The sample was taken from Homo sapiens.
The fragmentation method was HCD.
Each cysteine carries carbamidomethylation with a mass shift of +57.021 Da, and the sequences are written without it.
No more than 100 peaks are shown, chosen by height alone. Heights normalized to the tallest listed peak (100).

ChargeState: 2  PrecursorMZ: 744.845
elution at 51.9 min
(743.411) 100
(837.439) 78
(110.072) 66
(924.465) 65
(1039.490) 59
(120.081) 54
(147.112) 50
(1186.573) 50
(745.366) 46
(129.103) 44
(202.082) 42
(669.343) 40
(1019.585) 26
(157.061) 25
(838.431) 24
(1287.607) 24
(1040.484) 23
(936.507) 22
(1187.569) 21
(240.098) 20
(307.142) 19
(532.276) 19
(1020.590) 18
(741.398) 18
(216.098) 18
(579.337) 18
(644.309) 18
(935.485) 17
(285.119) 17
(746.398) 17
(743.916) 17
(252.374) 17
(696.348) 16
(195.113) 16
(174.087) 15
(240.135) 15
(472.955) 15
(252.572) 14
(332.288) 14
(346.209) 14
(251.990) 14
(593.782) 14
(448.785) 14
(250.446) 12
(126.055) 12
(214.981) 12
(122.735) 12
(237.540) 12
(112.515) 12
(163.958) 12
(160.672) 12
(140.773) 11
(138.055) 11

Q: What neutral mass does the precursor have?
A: 1487.675 Da, which is the difference m/z − 1.00728 multiplied by 2.

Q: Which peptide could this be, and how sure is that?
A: NSTFDSPAHWAQK
How sure: confident, 99%

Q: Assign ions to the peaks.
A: imm H 110.072; imm F 120.081; y1-H2O 129.103; y1 147.112; a2 174.087; b2 202.082; b3-H2O 285.119; y3 346.209; y4 532.276; y10^2 593.782; y11^2 644.309; y5 669.343; y7 837.439; y8 924.465; y9 1039.490; y9 M+1 1040.484; y10 1186.573; y10 M+1 1187.569; y11 1287.607